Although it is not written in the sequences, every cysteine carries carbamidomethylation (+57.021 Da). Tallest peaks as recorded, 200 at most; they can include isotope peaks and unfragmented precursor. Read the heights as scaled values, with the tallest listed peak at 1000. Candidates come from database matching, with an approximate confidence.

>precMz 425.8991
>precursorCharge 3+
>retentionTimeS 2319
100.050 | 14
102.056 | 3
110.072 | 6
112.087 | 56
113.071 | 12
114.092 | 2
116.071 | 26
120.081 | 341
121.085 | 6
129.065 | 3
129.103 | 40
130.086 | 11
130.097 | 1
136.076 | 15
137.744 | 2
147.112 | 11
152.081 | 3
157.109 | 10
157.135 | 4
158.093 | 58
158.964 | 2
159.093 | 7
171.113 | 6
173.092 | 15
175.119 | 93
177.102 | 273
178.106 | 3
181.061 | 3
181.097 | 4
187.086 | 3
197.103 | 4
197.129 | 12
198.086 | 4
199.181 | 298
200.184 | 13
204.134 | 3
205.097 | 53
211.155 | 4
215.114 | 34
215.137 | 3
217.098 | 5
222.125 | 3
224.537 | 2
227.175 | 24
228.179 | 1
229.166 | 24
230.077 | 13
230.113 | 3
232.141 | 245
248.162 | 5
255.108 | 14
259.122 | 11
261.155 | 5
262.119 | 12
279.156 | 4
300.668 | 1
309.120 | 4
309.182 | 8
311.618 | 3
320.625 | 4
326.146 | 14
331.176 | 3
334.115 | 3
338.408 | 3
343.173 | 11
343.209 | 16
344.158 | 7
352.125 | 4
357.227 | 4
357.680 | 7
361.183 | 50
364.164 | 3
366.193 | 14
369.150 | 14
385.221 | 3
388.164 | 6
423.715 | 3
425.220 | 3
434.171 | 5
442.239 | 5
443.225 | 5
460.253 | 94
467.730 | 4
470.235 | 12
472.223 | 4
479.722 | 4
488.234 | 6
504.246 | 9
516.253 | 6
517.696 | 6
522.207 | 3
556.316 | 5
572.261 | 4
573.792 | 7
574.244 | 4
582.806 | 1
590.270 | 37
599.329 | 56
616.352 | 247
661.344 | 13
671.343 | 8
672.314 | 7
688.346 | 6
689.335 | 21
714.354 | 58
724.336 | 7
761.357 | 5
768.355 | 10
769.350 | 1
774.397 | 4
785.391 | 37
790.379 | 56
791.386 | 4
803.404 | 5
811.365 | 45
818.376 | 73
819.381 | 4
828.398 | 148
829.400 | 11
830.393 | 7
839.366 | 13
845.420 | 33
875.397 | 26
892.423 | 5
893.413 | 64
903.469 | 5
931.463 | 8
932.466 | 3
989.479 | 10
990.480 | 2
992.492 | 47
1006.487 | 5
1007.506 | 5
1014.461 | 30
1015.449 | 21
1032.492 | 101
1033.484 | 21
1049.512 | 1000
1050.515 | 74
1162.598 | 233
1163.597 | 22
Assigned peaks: y9 1049.512; immonium F 120.081; a2 199.181; internal-GF-CO 177.102; y5 616.352; y2 232.141; y10 1162.598; y7-NH3 828.398; y9-NH3 1032.492; y4 460.253; y1 175.119; y9 M+1 1050.515; y6-NH3 714.354; y1-NH3 158.093; immonium R-NH3 112.087; y5-NH3 599.329; internal-GF 205.097; y3 361.183; y8 992.492; y2-NH3 215.114; y7 845.420; b2 227.175; y10 M+1 1163.597; y6++ 366.193; a2 M+1 200.184; internal-ND 230.077; internal-FN 262.119; y3-H2O 343.173; y7-NH3 M+1 829.400; y1-H2O 157.109; y6-NH3++ 357.680; y3-NH3 344.158; y8-NH3++ 488.234; immonium F M+1 121.085; internal-IG 171.113; y9-H2O++ 516.253; y4-NH3 443.225; y4-H2O 442.239; y3++ 181.097; internal-RVE 385.221; immonium E 102.056; internal-GF-CO M+1 178.106; b2 M+1 228.179
Interpretation: LIGFNDRVEGR
Reliability: 0.99
Mods: none
Chemical formula: C55H90N18O17
Theoretical neutral mass: 1274.6731 Da
Bond coverage: 10 of 10
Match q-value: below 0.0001
Protein: 5'-nucleotidase, C-terminal domain protein (Modular protein) (FUT82_02800, A0A0B7GW18)
Neutral mass: 1274.675 Da
Order not fixed by the main ion series: none

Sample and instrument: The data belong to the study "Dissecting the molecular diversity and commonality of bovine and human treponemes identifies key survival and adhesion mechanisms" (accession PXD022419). Digestion: trypsin. The experiment used Q Exactive as its mass spectrometer.